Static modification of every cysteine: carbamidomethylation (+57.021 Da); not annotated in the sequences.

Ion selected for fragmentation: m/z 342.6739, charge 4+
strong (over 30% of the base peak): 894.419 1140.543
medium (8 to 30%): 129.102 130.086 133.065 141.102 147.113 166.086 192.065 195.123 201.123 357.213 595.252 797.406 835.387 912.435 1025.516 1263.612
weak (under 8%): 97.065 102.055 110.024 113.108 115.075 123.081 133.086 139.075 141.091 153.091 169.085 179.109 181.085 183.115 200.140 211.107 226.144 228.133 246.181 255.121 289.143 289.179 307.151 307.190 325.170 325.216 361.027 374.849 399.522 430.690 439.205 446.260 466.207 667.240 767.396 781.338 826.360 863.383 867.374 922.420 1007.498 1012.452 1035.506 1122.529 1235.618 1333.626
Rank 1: NLDLDSIIAEVK and a calcium ion in place of two protons (+37.947 Da), position not fixed by the fragments (90%)
Neutral mass: 1366.666 Da
Matched peaks: 147.113 = y1; 246.181 = y2; 446.260 = y4; 912.435 = y8; 1025.516 = y9; 1140.543 = y10; 228.133 = b2; 922.420 = b8; 129.102 = y1-H2O; 130.086 = y1-NH3; 357.213 = y3-H2O; 179.109 = y3-H2O^2; 894.419 = y8-H2O; 1007.498 = y9-H2O; 1122.529 = y10-H2O; 1235.618 = y11-H2O; 211.107 = b2-NH3; 200.140 = a2; 201.123 = internal-SI; 102.055 = imm. E

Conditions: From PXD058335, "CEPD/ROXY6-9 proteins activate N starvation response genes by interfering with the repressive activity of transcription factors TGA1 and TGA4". The biological source of the sample is Arabidopsis thaliana. Conditions of this sample: strain: Col-0; material: root; treatment: biotin 150 µM, 1 h; extract: streptavidin pull-down of biotinylated proteins. Enzyme used for proteolysis: trypsin. The mass spectrometer used for acquisition was Q Exactive HF. Fragment m/z values are singly charged equivalents where a charge could be assigned, and as recorded otherwise.